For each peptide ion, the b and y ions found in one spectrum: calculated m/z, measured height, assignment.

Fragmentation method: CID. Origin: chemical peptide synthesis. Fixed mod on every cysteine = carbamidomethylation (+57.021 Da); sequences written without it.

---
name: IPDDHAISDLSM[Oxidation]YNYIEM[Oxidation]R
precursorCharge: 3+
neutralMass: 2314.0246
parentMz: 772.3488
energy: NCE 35
mass_to_charge: [322.154,381.693,441.198,451.197,482.722,502.729,539.264,564.281,576.247,578.257,582.780,619.763,649.294,656.298,676.305,727.344,733.818,737.830,762.378,777.334,794.851,833.876,841.387,849.410,869.395,876.383,932.925,937.924,964.437,995.438,997.446,1004.451,1052.951,1070.964,1077.521,1101.478,1151.486,1164.553,1238.518,1311.589]
h: [23,6,6,80,17,14,14,91,23,6,6,34,23,46,17,77,11,51,31,3,46,6,89,6,6,100,66,6,26,9,26,80,6,20,34,14,14,17,17,11]
ion: ["y2","b7(2+)","b4","y3","b9(2+)","y7(2+)","b10(2+)","y4","y8(2+)","b5","b11(2+)","y9(2+)","b6","b12(2+)","y10(2+)","y5","y11(2+)","b13(2+)","b7","y12(2+)","b14(2+)","y13(2+)","y6","b8","y14(2+)","b15(2+)","b16(2+)","y15(2+)","b9","y16(2+)","b17(2+)","y7","y17(2+)","b18(2+)","b10","y18(2+)","y8","b11","y9","b12"]

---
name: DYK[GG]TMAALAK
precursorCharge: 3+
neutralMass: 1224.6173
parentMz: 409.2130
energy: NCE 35
mass_to_charge: [147.113,201.639,218.150,237.158,261.121,279.098,302.678,311.645,331.234,353.202,377.165,402.271,448.203,473.308,474.271,504.745,521.235,540.263,555.802,604.349,622.283,705.396,753.324,824.361,895.398]
h: [3,5,7,11,9,18,20,16,23,19,40,42,11,100,87,5,10,3,16,24,6,6,4,1,1]
ion: ["y1","y4(2+)","y2","y5(2+)","b3(2+)","b2","y6(2+)","b4(2+)","y3","y7(2+)","b5(2+)","y4","b7(2+)","y5","y8(2+)","b8(2+)","b3","b9(2+)","y9(2+)","y6","b4","y7","b5","b6","b7"]

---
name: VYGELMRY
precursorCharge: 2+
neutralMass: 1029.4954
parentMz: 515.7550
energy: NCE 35
mass_to_charge: [182.081,263.139,320.160,338.182,425.218,449.203,466.221,469.223,562.287,582.307,693.328,711.349,768.371,849.429,931.434]
h: [6,25,4,7,23,10,7,17,8,19,4,6,100,11,6]
ion: ["y1","b2","b3","y2","b7(2+)","b4","y7(2+)","y3","b5","y4","b6","y5","y6","b7","y7"]

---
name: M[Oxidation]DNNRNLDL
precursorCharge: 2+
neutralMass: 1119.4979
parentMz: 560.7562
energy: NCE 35
mass_to_charge: [247.129,263.070,360.213,372.704,381.153,429.725,437.695,474.256,487.239,491.155,495.209,630.357,647.257,744.400,761.299,858.443,874.384,989.411]
h: [9,2,2,1,3,13,11,1,13,1,100,2,3,2,3,3,17,2]
ion: ["y2","b2","y3","y6(2+)","b6(2+)","y7(2+)","b7(2+)","y4","y8(2+)","b4","b8(2+)","y5","b5","y6","b6","y7","b7","b8"]

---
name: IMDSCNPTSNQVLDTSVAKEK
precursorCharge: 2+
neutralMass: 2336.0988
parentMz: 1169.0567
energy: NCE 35
mass_to_charge: [404.250,447.191,475.287,545.311,574.356,607.221,609.340,661.388,709.878,721.264,762.436,808.928,818.317,865.950,877.463,919.365,945.965,989.481,990.547,1006.397,1031.483,1046.994,1089.615,1096.004,1112.515,1120.440,1217.674,1248.498,1331.717,1347.567,1418.749,1460.651,1519.796,1575.678,1616.849,1676.725,1730.892,1763.757,1862.826,1933.863]
h: [6,1,15,1,5,2,2,12,1,16,94,14,1,14,36,4,10,100,58,4,1,35,29,6,13,8,16,11,30,14,25,8,9,30,84,3,12,1,3,2]
ion: ["y3","b4","y4","y10(2+)","y5","b5","y11(2+)","y6","y13(2+)","b6","y7","y15(2+)","b7","y16(2+)","y8","b8","y17(2+)","y18(2+)","y9","b9","b19(2+)","y19(2+)","y10","b20(2+)","y20(2+)","b10","y11","b11","y12","b12","y13","b13","y14","b14","y15","b15","y16","b16","b17","b18"]

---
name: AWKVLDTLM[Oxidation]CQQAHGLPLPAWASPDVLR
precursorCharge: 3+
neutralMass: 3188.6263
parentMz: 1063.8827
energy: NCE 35
mass_to_charge: [386.219,387.271,472.253,485.287,502.298,556.298,598.371,599.351,661.367,686.383,713.398,717.909,745.860,746.420,757.420,781.379,814.446,814.949,849.908,850.468,878.419,914.497,927.530,934.961,943.500,978.526,983.487,1014.537,1040.029,1074.565,1088.556,1111.589,1124.074,1132.059,1188.601,1217.114,1224.674,1234.596,1239.125,1252.632,1296.639,1321.726,1344.675,1353.181,1362.654,1402.188,1402.715,1434.810,1451.723,1466.762,1490.713,1491.832,1561.750,1628.891,1699.928,1868.915]
h: [1,5,2,15,1,5,10,8,3,11,17,2,1,2,14,3,10,6,7,13,10,7,22,67,16,50,7,9,38,3,3,58,9,23,18,10,6,4,68,16,59,100,9,68,6,5,63,7,4,6,3,16,5,2,3,3]
ion: ["b3","y3","y8(2+)","b4","y4","y10(2+)","b5","y5","y12(2+)","y6","b6","y13(2+)","b12(2+)","y14(2+)","y7","b13(2+)","b7","y15(2+)","b14(2+)","y16(2+)","b15(2+)","y17(2+)","b8","b16(2+)","y8","y18(2+)","b17(2+)","y9","b18(2+)","b9","b19(2+)","y10","b20(2+)","y20(2+)","y21(2+)","b21(2+)","y11","b10","y22(2+)","b22(2+)","y23(2+)","y12","b24(2+)","y24(2+)","b11","b25(2+)","y25(2+)","y13","b26(2+)","y26(2+)","b12","y14","b13","y15","y16","b16"]

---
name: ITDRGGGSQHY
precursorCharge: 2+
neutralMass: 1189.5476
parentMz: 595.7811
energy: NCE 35
mass_to_charge: [319.140,431.202,436.715,486.267,488.715,505.244,534.231,539.239,543.289,648.274,657.331,705.295,744.363,861.396,872.422,976.423,1009.481]
h: [22,18,2,4,3,100,2,9,3,2,3,4,6,2,71,2,2]
ion: ["y2","y8(2+)","b9(2+)","b4","y9(2+)","b10(2+)","y4","y10(2+)","b5","y6","b7","y7","b8","y8","b9","y9","b10"]

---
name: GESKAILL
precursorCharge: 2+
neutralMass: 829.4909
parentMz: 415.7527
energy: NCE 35
mass_to_charge: [132.102,187.071,245.186,274.103,322.721,350.205,358.270,387.242,402.198,429.307,473.235,557.402,586.320,644.434,699.404]
h: [25,18,26,2,2,16,2,4,3,1,3,4,39,51,100]
ion: ["y1","b2","y2","b3","y6(2+)","b7(2+)","y3","y7(2+)","b4","y4","b5","y5","b6","y6","b7"]

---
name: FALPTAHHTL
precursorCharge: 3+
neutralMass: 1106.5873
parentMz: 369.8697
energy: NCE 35
mass_to_charge: [185.608,219.113,233.150,289.656,332.197,340.180,388.706,438.230,445.248,480.767,488.754,507.267,578.305,776.405]
h: [1,23,2,1,4,1,36,3,100,31,4,2,1,2]
ion: ["y3(2+)","b2","y2","y5(2+)","b3","y6(2+)","y7(2+)","b8(2+)","y8(2+)","y9(2+)","b9(2+)","y4","y5","y7"]

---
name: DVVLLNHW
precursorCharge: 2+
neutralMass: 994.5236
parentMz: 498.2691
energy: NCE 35
mass_to_charge: [205.097,215.103,314.171,342.156,391.221,396.224,427.255,440.756,456.199,540.339,569.283,654.382,682.367,781.436,791.441]
h: [29,53,57,10,38,8,57,4,56,34,70,6,89,100,46]
ion: ["y1","b2","b3","y2","y6(2+)","b7(2+)","b4","y7(2+)","y3","b5","y4","b6","y5","y6","b7"]

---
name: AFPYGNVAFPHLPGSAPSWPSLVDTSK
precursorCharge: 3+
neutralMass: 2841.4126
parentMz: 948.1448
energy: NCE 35
mass_to_charge: [549.288,608.814,749.362,764.886,813.907,820.399,821.428,846.457,889.957,938.484,967.467,998.989,1012.018,1047.536,1097.071,1154.092,1182.603,1216.621,1264.134,1312.661,1314.663,1528.764]
h: [9,18,18,55,27,9,18,36,18,55,18,18,73,91,18,18,45,45,27,100,9,9]
ion: ["y5","y11(2+)","b7","y15(2+)","b16(2+)","b8","y16(2+)","y8","y17(2+)","y18(2+)","b9","b19(2+)","y19(2+)","y20(2+)","y21(2+)","y22(2+)","y23(2+)","y11","y24(2+)","y25(2+)","b12","y15"]